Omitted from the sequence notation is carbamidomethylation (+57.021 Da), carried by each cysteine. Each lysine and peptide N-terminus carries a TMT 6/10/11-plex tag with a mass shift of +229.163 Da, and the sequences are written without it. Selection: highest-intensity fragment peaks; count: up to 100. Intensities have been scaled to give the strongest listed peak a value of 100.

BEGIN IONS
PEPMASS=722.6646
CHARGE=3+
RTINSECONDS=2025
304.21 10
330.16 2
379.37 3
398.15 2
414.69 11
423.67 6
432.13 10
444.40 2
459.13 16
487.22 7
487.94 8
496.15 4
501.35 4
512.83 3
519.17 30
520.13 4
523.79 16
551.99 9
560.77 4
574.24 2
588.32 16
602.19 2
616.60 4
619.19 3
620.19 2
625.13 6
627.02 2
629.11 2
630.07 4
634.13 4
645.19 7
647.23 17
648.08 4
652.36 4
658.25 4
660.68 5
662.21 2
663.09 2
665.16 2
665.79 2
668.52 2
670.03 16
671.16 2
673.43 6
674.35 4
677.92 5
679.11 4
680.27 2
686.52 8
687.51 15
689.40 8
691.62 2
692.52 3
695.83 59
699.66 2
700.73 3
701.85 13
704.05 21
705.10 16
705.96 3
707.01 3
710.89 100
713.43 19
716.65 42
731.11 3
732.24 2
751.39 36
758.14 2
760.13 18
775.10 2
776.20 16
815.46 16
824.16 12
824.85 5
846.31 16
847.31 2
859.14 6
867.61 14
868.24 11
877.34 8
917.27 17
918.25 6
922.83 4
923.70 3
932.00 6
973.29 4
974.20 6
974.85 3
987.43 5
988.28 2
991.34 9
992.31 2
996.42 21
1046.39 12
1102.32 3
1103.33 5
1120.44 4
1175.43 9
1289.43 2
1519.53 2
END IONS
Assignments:
304.21 y2
398.15 b2
432.13 y3
459.13 b7++
496.15 y8++
519.17 y4
520.13 y4 13C
523.79 b8++
560.77 y9++
588.32 b9++
625.13 y10++
645.19 b10++
647.23 y5
648.08 y5 13C
660.68 y11++
695.83 b11++
716.65 parent-H2O+++
751.39 b12-H2O++
760.13 b12++
776.20 y6
815.46 b13-H2O++
824.16 b13++
846.31 b6
847.31 b6 13C
867.61 b14++
877.34 y7
917.27 b7
918.25 b7 13C
922.83 b15-H2O++
932.00 b15++
991.34 y8
992.31 y8 13C
996.42 b16++
1046.39 b8
1103.33 y9-NH3
1120.44 y9
1175.43 b9
1289.43 b10
1519.53 b12
ID: PAM[+15.9949]ETAAEENTEQSQER - 0.95
Chemical formula: C83[13C]4H141N24[15N]O37S; Calculated mass: 2164.9745 Da; Bonds covered: 12 of 16; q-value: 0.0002; Protein match: Neuronal membrane glycoprotein M6-b (Gpm6b, P35803); Taxon: Mus musculus; Order taken from the database: P1-A2, M3-A6

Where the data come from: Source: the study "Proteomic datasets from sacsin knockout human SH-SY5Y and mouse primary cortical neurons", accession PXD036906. Sample origin: Mus musculus. Proteins were cut into peptides with trypsin. Fragmented by CID. Fragment tolerance: 0.5 m/z.